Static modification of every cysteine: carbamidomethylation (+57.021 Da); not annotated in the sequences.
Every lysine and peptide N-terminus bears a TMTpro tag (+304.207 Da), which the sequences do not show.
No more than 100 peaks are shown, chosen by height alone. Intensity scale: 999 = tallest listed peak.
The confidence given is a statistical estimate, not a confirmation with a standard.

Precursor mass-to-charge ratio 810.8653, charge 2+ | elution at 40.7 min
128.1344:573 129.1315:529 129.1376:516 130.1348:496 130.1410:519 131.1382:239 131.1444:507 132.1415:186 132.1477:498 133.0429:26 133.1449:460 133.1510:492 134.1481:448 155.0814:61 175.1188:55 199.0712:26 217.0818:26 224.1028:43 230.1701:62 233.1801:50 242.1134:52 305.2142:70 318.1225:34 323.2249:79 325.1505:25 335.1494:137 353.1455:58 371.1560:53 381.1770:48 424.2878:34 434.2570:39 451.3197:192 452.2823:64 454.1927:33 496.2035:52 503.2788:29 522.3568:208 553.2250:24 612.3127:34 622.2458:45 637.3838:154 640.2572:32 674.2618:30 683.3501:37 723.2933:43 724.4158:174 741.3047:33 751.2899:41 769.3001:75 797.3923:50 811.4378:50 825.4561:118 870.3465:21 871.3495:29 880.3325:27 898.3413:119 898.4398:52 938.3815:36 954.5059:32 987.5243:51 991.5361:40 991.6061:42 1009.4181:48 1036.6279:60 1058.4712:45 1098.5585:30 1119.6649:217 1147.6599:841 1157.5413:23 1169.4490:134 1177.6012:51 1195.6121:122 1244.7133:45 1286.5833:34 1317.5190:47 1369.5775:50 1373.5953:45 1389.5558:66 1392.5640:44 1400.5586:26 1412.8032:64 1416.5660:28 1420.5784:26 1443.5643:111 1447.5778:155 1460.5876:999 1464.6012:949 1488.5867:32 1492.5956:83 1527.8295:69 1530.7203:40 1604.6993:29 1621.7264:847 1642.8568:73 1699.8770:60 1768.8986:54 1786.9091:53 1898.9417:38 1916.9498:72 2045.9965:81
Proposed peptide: FCANTCVECR (probable, 90%)
Formula: C59[13C]7H106N18[15N]2O21S3
Error: -1.1 ppm
Share of listed intensity explained: 46%
Cleavages seen: 9 of 9
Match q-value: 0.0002
Organism: Rattus norvegicus
Observed mass: 1619.716 Da
Residues whose order the peaks leave open: none
Annotated peaks: 175.1188 [y1+ +R], 335.1494 [y2+ +C], 723.2933 [y5+ +CVE], 938.3815 [y7+ +NT], 1009.4181 [y8+ +A], 1169.4490 [y9+ +C], 452.2823 [b1+ +F], 612.3127 [b2+ +C], 683.3501 [b3+ +A], 797.3923 [b4+ +N], 898.4398 [b5+ +T], 1058.4712 [b6+ +C], 1157.5413 [b7+ +V], 1286.5833 [b8+ +E], 318.1225 [y2-NH3+], 353.1455 [y5-H2O++], 496.2035 [y8-H2O++], 424.2878 [a1+], 133.0429 [imm C(cam)], 305.2142 [tag ion], 128.1344 [tag reporter], 129.1315 [tag reporter], 129.1376 [tag reporter], 130.1348 [tag reporter], 130.1410 [tag reporter], 131.1382 [tag reporter], 131.1444 [tag reporter], 132.1415 [tag reporter], 132.1477 [tag reporter], 133.1449 [tag reporter], 133.1510 [tag reporter], 134.1481 [tag reporter]

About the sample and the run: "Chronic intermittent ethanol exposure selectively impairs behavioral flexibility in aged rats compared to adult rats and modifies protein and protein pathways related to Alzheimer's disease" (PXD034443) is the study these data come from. The sample was sourced from Rattus norvegicus. Sample conditions: material: hippocampus; time: aged (70 weeks old at start); tmt mix: ethanol gavage and water gavage rats; fraction: 1. The protein sample was treated with trypsin for digestion. Run on Q Exactive HF.